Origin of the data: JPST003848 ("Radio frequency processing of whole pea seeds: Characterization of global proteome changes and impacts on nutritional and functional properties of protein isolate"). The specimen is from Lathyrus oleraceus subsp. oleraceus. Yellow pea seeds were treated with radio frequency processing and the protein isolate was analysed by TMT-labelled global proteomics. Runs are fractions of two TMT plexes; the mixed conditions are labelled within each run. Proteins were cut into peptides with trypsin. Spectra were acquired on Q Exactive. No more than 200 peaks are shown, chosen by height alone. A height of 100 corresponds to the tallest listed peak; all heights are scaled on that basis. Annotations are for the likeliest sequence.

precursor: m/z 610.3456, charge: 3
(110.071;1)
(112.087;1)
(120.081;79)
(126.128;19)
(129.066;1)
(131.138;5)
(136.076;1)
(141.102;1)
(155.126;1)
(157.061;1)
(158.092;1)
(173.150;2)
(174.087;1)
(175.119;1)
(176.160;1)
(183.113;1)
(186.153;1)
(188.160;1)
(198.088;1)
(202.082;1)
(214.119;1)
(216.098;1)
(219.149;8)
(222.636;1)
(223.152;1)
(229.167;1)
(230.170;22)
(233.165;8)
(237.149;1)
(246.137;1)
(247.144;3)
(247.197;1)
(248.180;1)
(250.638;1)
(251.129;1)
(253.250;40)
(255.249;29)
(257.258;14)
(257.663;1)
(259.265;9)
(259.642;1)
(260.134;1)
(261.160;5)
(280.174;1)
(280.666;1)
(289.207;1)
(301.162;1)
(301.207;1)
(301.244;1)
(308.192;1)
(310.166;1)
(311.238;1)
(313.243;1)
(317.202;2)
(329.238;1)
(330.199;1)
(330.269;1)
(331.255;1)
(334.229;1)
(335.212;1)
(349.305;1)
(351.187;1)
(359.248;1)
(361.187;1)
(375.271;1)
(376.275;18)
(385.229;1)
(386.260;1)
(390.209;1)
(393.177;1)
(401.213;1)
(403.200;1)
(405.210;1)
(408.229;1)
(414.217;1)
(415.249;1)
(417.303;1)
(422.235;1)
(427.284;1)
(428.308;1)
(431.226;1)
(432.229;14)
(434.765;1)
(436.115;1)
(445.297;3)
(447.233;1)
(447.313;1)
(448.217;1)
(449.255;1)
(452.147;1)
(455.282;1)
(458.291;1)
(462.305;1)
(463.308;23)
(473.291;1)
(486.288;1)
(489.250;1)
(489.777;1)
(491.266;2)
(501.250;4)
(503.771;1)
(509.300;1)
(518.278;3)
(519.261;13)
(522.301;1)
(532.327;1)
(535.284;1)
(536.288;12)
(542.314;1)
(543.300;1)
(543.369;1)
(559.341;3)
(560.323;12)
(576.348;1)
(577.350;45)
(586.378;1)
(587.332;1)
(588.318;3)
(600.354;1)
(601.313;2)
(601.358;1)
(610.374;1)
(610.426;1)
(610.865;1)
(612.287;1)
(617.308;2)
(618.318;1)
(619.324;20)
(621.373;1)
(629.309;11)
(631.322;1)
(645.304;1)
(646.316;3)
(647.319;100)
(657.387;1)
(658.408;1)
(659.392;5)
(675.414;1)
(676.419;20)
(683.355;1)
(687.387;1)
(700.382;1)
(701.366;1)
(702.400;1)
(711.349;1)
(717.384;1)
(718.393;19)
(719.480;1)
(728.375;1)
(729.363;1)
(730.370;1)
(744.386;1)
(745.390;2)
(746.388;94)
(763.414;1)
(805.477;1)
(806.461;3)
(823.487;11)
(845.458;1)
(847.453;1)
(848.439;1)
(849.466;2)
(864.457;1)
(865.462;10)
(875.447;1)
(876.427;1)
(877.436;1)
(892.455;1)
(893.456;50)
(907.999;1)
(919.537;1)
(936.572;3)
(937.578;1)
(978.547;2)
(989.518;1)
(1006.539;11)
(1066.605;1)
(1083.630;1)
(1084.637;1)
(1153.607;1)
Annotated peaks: {"376.275": "y1", "463.308": "y2", "577.350": "y3", "676.419": "y4", "823.487": "y5", "936.572": "y6", "1083.630": "y7", "317.202": "b1", "432.229": "b2", "519.261": "b3", "647.319": "b4", "746.388": "b5", "893.456": "b6", "1006.539": "b7", "1153.607": "b8", "359.248": "y1-17", "445.297": "y2-18", "223.152": "y2-18^2", "559.341": "y3-18", "560.323": "y3-17", "280.174": "y3-18^2", "280.666": "y3-17^2", "658.408": "y4-18", "659.392": "y4-17", "330.199": "y4-17^2", "805.477": "y5-18", "806.461": "y5-17", "919.537": "y6-17", "1066.605": "y7-17", "414.217": "b2-18", "501.250": "b3-18", "629.309": "b4-18", "728.375": "b5-18", "729.363": "b5-17", "875.447": "b6-18", "876.427": "b6-17", "989.518": "b7-17", "289.207": "a1", "491.266": "a3", "619.324": "a4", "718.393": "a5", "865.462": "a6", "978.547": "a7", "174.087": "int NS-28", "198.088": "int SQ-18", "202.082": "int NS", "214.119": "int VN", "216.098": "int SQ", "219.149": "int VF-28", "233.165": "int FL-28", "247.144": "int VF", "261.160": "int FL", "361.187": "int FVN", "408.229": "int FLF", "448.217": "int FVNS", "120.081": "F immonium", "230.170": "cleaved tag", "126.128": "tag reporter", "131.138": "tag reporter", "730.370": "b5-17 iso1", "877.436": "b6-17 iso1", "937.578": "y6 iso1", "1084.637": "y7 iso1"}
Suggested sequence: (tmt)-SDSQVFLFVNSK(tmt) 99%
Modified residues: a TMT 6/10/11-plex tag on the N-terminus and a TMT 6/10/11-plex tag on K12
Elemental formula: C78[13C]8H135N17[15N]2O24
Theoretical neutral mass: 1828.0136 Da
Precursor error: +0.7 ppm
Explained intensity: 79%
Backbone bonds with an ion: 11 of 11
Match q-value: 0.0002
Observed mass: 1828.015 Da
Order not shown by the fragments: none